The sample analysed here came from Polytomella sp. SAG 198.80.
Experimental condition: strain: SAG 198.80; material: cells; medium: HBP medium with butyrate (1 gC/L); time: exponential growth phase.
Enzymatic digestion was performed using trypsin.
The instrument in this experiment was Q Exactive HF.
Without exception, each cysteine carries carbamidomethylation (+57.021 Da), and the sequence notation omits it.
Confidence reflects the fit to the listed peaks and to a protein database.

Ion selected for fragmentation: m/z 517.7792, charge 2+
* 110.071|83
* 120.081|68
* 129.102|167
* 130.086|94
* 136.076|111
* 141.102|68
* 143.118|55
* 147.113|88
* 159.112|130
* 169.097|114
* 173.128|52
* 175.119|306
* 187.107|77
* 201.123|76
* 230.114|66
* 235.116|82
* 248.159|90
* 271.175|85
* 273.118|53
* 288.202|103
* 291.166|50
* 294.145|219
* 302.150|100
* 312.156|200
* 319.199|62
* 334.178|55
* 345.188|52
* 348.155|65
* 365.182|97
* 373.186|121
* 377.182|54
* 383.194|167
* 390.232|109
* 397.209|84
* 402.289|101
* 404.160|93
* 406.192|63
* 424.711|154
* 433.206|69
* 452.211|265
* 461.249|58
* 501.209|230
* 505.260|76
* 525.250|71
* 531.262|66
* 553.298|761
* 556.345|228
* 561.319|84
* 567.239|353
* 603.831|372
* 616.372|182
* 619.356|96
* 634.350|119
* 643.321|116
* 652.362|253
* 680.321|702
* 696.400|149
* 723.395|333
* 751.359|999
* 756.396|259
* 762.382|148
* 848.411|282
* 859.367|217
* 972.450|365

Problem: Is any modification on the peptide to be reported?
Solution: Yes, record cyclisation to pyroglutamate on the N-terminus.

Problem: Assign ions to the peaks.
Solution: y(1)-H2O = 129.102, y(1)-NH3 = 130.086, immonium Y = 136.076, y(1) = 147.113, y(2) = 248.159, b(3)-H2O = 294.145, b(3) = 312.156, y(3) = 319.199, int(AVY) = 334.178, b(4)-H2O = 365.182, b(4) = 383.194, y(4) = 390.232, y(5) = 553.298, y(6)-H2O = 634.350, y(6) = 652.362, y(7) = 723.395

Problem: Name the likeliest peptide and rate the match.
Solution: [Gln->pyro-Glu]-QTVAVYAATK
Confidence: almost certain, 99%

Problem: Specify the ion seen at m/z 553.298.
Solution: The ion y(5) gives the peak at m/z 553.298; it corresponds to the last 5 residues (YAATK), charge 1+.